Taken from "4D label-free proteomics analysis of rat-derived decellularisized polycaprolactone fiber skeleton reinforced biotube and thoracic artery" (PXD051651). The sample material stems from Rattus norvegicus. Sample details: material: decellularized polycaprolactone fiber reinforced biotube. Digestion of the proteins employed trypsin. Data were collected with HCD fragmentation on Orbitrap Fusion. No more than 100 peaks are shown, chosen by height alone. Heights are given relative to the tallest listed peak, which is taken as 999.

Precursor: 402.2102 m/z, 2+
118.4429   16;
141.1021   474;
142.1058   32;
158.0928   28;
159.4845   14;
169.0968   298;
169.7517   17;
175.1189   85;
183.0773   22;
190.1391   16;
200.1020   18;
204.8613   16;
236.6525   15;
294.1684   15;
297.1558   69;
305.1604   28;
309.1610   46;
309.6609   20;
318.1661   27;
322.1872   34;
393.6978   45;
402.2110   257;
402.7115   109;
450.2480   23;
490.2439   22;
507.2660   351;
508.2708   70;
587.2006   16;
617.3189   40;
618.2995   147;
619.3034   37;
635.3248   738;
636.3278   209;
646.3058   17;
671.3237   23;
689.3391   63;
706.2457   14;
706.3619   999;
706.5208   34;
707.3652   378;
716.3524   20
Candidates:
  PAQGQFR (very high, 99%)
Chemical formula: C35H54N12O10
Share of listed intensity explained: 93%
Backbone bonds with an ion: 6 of 6
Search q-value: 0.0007
Labelled peaks: 141.10 [a2] | 142.11 [a2 iso1] | 158.09 [y1-NH3] | 169.10 [b2] | 175.12 [y1] | 200.10 [int. AQ] | 297.16 [b3] | 305.16 [y2-NH3] | 318.17 [y5^2] | 322.19 [y2] | 393.70 [precursor-NH3^2] | 402.21 [precursor^2] | 402.71 [precursor^2 iso1] | 450.25 [y3] | 490.24 [y4-NH3] | 507.27 [y4] | 508.27 [y4 iso1] | 618.30 [y5-NH3] | 619.30 [y5-NH3 iso1] | 635.32 [y5] | 636.33 [y5 iso1] | 689.34 [y6-NH3] | 706.36 [y6] | 707.37 [y6 iso1]